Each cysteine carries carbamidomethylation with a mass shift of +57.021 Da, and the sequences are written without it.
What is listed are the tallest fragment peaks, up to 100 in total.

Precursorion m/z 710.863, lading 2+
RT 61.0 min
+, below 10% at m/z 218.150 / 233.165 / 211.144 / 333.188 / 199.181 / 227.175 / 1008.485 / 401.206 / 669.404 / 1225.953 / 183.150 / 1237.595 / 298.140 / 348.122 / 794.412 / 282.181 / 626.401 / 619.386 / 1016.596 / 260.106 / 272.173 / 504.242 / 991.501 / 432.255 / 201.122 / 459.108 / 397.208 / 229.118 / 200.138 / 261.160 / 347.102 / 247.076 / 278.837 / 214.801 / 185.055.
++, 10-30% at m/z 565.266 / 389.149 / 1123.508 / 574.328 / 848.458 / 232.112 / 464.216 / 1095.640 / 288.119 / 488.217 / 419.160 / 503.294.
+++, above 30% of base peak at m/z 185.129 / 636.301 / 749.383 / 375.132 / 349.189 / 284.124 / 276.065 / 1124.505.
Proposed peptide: ALIDCVLATDMAK [0.99]
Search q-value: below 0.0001; Taxon: Leishmania mexicana; Precursor neutral mass: 1419.711 Da
Marked peaks: 185.129 = b2, 199.181 = internal-LI-CO, 200.138 = y2-H2O, 201.122 = y2-NH3, 218.150 = y2, 227.175 = internal-LI, 229.118 = internal-ID, 232.112 = internal-CV-CO, 247.076 = internal-DM, 260.106 = internal-CV, 276.065 = internal-DC, 288.119 = internal-ATD, 348.122 = internal-TDM, 349.189 = y3, 375.132 = internal-DCV, 389.149 = internal-IDC, 401.206 = internal-LATD, 419.160 = internal-ATDM, 464.216 = y4, 488.217 = internal-IDCV, 565.266 = y5, 636.301 = y6, 749.383 = y7, 848.458 = y8, 1008.485 = y9, 1123.508 = y10, 1124.505 = y10 isotope

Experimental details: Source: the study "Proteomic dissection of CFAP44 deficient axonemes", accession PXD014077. Species of origin: Leishmania mexicana MHOM/GT/2001/U1103. Conditions of this sample: strain: MHOM/GT/2001/U1103 Cas9 T7; material: flagellar skeletons (axonemes) of promastigotes; genotype: parental (Cas9 T7); extract: detergent- and salt-insoluble flagellar skeleton fraction. The proteins had been digested by trypsin. Acquisition details: instrument Q Exactive, fragmentation HCD.